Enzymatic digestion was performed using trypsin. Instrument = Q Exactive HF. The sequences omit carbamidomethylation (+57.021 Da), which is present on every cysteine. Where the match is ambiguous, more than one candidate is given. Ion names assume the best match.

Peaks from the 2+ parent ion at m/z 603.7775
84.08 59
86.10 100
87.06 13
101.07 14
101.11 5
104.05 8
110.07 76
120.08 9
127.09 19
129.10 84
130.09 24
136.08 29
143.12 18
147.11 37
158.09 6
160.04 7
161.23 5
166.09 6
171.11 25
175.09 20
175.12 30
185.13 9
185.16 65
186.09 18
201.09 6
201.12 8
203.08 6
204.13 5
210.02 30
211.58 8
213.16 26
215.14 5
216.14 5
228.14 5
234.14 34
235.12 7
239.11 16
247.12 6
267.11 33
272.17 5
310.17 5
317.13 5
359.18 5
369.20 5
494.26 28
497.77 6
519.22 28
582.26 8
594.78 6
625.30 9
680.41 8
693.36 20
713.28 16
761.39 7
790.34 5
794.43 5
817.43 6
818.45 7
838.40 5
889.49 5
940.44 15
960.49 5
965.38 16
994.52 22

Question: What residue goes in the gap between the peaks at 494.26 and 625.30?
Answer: It works out to 131.04, which fits methionine (M) (residue mass 131.04).

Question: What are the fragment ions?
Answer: 147.11 y1 +K; 234.14 y2 +S; 494.26 y4 +PY; 625.30 y5 +M; 940.44 y8 +TVD; 267.11 b2 +HE; 582.26 b5 +TVD; 713.28 b6 +M; 129.10 y1-H2O; 130.09 y1-NH3; 216.14 y2-H2O; 239.11 a2; 594.78 precursor-H2O^2+; 84.08 imm(K-NH3); 101.11 imm(K); 104.05 imm(M); 110.07 imm(H); 136.08 imm(Y)

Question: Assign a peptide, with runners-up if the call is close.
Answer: HETVDMPYSK [confident]

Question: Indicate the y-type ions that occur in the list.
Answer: y1, y2, y4, y5 and y8.

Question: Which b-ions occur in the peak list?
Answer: b2, b5 and b6.

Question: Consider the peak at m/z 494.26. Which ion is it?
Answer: m/z 494.26 is identified as y4, representing the last 4 residues (PYSK), charge 1+.

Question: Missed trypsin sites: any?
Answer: It has none.